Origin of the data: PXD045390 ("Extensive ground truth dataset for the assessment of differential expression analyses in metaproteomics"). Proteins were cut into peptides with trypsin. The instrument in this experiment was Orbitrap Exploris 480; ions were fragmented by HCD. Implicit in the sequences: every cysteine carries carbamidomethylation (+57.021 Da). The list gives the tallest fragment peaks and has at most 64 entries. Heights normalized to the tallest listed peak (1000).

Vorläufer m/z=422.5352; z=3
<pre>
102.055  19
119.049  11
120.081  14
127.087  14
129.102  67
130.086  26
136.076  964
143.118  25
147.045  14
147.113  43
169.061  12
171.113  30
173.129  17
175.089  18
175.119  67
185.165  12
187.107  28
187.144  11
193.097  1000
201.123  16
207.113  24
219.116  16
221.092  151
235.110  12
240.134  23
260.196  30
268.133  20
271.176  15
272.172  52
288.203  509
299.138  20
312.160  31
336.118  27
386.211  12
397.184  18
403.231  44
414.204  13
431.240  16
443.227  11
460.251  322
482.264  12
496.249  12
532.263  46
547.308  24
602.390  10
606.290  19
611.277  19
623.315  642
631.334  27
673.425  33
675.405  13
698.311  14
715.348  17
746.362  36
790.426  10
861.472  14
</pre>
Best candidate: EGVAYDVGHYR (confidence 90%)
Calculated monoisotopic mass: 1264.5836 Da
Intensity explained: 25%
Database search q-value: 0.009
Assigned peaks:
<pre>
102.055  19 "a1"
119.049  11 "unassigned"
120.081  14 "unassigned"
127.087  14 "unassigned"
129.102  67 "unassigned"
130.086  26 "unassigned"
136.076  964 "Y immonium"
143.118  25 "unassigned"
147.045  14 "unassigned"
147.113  43 "unassigned"
169.061  12 "b2-18"
171.113  30 "unassigned"
173.129  17 "unassigned"
175.089  18 "unassigned"
175.119  67 "y1"
185.165  12 "unassigned"
187.107  28 "unassigned"
187.144  11 "unassigned"
193.097  1000 "unassigned"
201.123  16 "unassigned"
207.113  24 "unassigned"
219.116  16 "unassigned"
221.092  151 "unassigned"
235.110  12 "unassigned"
240.134  23 "unassigned"
260.196  30 "unassigned"
268.133  20 "b3-18"
271.176  15 "unassigned"
272.172  52 "unassigned"
288.203  509 "unassigned"
299.138  20 "unassigned"
312.160  31 "unassigned"
336.118  27 "unassigned"
386.211  12 "unassigned"
397.184  18 "unassigned"
403.231  44 "unassigned"
414.204  13 "unassigned"
431.240  16 "unassigned"
443.227  11 "unassigned"
460.251  322 "unassigned"
482.264  12 "unassigned"
496.249  12 "unassigned"
532.263  46 "y4"
547.308  24 "unassigned"
602.390  10 "unassigned"
606.290  19 "unassigned"
611.277  19 "unassigned"
623.315  642 "unassigned"
631.334  27 "y5"
673.425  33 "unassigned"
675.405  13 "unassigned"
698.311  14 "unassigned"
715.348  17 "unassigned"
746.362  36 "y6"
790.426  10 "unassigned"
861.472  14 "unassigned"
</pre>
Probable co-eluting peptide: QREVDSLADKASEIK, charge 4, m/z 422.98; its peaks: 147.113 y1, 260.196 y2, 547.308 y5, 675.405 y6, 790.426 y7, 861.472 y8